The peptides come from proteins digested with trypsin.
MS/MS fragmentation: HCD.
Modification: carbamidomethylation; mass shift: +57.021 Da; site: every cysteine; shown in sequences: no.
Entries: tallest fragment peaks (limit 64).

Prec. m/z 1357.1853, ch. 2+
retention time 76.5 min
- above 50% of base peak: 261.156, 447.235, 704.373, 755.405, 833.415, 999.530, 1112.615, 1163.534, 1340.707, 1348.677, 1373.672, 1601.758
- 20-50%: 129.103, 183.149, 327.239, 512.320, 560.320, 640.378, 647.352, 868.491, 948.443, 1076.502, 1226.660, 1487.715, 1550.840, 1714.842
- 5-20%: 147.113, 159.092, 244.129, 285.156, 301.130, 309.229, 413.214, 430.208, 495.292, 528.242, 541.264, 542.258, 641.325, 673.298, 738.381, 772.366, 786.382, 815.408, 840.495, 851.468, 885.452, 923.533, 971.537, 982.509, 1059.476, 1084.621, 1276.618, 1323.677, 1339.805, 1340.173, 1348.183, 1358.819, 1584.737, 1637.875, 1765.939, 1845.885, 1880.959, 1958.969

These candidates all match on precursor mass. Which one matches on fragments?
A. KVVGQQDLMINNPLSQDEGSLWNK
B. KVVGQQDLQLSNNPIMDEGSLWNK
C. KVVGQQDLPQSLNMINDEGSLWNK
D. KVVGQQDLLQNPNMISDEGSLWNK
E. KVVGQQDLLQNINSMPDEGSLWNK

The answer is A.

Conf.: secure, 99%
Marked peaks: 129.103 y1-H2O+, 147.113 y1+, 159.092 imm. W, 244.129 y2-NH3+, 261.156 y2+, 285.156 internal-VGQ, 301.130 internal-WN, 309.229 b3-H2O+, 327.239 b3+, 413.214 internal-VGQQ, 430.208 y3-NH3+, 447.235 y3+, 495.292 b5-NH3+, 512.320 b5+, 541.264 internal-PLSQD, 560.320 y4+, 640.378 b6+, 647.352 y5+, 704.373 y6+, 738.381 b7-NH3+, 755.405 b7+, 815.408 y7-H2O+, 833.415 y7+, 840.495 a8+, 851.468 b8-NH3+, 868.491 b8+, 948.443 y8+, 971.537 a9+, 982.509 b9-NH3+, 999.530 b9+, 1059.476 y9-NH3+, 1076.502 y9+, 1084.621 a10+, 1112.615 b10+, 1163.534 y10+, 1226.660 b11+, 1276.618 y11+, 1323.677 b12-NH3+, 1340.707 b12+, 1348.183 prec-H2O++, 1348.677 prec-NH3++, 1373.672 y12+, 1487.715 y13+, 1550.840 b14+, 1584.737 y14-NH3+, 1601.758 y14+, 1637.875 b15+, 1714.842 y15+, 1765.939 b16+, 1845.885 y16+, 1880.959 b17+, 1958.969 y17+